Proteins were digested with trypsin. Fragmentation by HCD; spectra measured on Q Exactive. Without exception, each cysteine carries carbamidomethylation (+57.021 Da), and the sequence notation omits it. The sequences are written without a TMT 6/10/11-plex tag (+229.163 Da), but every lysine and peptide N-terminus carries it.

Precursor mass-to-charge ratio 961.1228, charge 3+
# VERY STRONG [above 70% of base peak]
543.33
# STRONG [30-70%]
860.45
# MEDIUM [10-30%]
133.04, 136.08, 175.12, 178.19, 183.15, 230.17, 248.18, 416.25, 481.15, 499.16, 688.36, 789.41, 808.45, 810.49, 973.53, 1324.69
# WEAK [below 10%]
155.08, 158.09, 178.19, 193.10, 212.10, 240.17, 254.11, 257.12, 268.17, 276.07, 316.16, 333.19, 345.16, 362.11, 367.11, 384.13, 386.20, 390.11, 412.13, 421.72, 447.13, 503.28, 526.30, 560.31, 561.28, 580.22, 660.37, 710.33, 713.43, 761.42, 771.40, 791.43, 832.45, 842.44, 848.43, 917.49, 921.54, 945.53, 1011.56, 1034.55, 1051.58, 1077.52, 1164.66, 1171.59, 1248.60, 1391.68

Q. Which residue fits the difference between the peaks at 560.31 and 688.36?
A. The step is 128.05; glutamine (Q) has residue mass 128.06 and matches it.

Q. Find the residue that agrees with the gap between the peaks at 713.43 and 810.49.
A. The residue matching the gap of 97.06 is proline (P), residue mass 97.05.

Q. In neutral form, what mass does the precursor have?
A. The neutral mass is 2880.347 Da, from (m/z − 1.00728) × 3.

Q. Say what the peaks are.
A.
133.04 immonium C(cam)
136.08 immonium Y
155.08 internal PG
158.09 y1-NH3
175.12 y1
212.10 internal NP
230.17 whole tag
268.17 internal PGI
276.07 internal CD
316.16 y3-NH3
333.19 y3
362.11 internal CSN
390.11 internal CDN
416.25 b1
447.13 internal CDNG
503.28 b2
526.30 y5-NH3
543.33 y5
560.31 b3
660.37 a4
688.36 b4
713.43 y7
761.42 a5
771.40 b5-H2O
789.41 b5
810.49 y8
832.45 a6
842.44 b6-H2O
860.45 b6
945.53 a7
973.53 b7
1011.56 y10
1171.59 y11
1248.60 b9
1391.68 y13

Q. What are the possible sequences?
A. WSGQTAICDNGAGYCSNPGIPIGTR (99%)

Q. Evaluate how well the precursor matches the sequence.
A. Calculated m/z: 961.1235; error: -0.7 ppm.

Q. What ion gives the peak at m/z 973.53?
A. Assignment for m/z 973.53: b7, i.e. the first 7 residues (WSGQTAI), charge 1+.

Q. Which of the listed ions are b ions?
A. b1, b2, b3, b4, b5, b6, b7 and b9.

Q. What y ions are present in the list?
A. y1, y3, y5, y7, y8, y10, y11 and y13.